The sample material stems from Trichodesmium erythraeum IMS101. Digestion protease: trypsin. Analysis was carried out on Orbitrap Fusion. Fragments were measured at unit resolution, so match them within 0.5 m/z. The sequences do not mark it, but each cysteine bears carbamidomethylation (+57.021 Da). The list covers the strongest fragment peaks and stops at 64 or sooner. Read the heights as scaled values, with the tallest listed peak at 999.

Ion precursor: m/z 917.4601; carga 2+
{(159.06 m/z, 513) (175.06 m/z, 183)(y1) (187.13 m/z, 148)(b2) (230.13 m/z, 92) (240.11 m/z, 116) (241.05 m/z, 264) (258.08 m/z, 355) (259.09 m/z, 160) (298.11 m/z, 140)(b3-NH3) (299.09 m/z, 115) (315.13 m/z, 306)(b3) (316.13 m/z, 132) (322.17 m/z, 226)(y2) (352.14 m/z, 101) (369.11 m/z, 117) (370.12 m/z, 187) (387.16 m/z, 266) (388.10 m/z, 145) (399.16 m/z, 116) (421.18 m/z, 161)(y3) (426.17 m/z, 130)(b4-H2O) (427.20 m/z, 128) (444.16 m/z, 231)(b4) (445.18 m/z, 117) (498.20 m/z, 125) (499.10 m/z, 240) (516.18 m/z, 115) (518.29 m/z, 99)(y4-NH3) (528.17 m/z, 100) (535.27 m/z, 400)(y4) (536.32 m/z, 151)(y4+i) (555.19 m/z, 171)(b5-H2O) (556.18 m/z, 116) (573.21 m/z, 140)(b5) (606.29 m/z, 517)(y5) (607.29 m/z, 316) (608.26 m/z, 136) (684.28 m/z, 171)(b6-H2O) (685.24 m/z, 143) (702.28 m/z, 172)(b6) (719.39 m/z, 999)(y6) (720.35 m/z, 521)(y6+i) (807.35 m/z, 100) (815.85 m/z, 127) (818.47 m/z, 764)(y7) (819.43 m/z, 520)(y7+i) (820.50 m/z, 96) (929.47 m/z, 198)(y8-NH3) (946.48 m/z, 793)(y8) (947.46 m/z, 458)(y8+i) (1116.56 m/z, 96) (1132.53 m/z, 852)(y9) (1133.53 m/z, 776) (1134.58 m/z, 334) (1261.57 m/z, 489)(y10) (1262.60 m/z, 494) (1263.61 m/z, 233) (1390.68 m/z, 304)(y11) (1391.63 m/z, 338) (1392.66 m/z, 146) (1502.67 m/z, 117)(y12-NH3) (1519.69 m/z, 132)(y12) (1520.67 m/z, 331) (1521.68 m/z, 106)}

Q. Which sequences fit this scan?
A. SVQEEEWQVLANVFR, 99%